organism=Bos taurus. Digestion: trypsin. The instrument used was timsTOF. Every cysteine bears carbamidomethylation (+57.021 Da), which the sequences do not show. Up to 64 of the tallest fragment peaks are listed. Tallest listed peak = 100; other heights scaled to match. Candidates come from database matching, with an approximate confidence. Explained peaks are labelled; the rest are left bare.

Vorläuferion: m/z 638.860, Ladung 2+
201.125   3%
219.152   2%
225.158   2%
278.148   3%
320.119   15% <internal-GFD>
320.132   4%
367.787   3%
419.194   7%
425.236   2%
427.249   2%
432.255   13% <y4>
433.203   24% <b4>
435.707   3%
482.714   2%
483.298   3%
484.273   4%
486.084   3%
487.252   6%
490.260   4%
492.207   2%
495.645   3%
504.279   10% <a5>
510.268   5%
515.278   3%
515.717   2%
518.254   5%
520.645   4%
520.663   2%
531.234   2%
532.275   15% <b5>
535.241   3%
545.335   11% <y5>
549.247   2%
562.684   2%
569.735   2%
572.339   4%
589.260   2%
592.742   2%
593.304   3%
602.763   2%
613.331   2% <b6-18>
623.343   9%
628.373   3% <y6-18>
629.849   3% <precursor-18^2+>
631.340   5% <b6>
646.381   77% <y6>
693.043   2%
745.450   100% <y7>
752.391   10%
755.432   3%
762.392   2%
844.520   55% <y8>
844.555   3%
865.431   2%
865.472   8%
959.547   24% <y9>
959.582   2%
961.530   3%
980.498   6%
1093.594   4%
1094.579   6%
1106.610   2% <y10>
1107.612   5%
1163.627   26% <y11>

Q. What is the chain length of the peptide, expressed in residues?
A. Length: 12 residues.

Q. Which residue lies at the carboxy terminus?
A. Arginine [R].

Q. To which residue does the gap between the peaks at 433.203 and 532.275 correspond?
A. The two peaks differ by 99.072; this matches valine (V), residue mass 99.068.

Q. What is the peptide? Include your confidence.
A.
- IGFDVVTLSGIR, probability 0.99
Apparently also in the isolation window: LALDIEIATYR (2+, m/z 639.35): y5 623.343, y6 752.391, y7 865.472, y8 980.498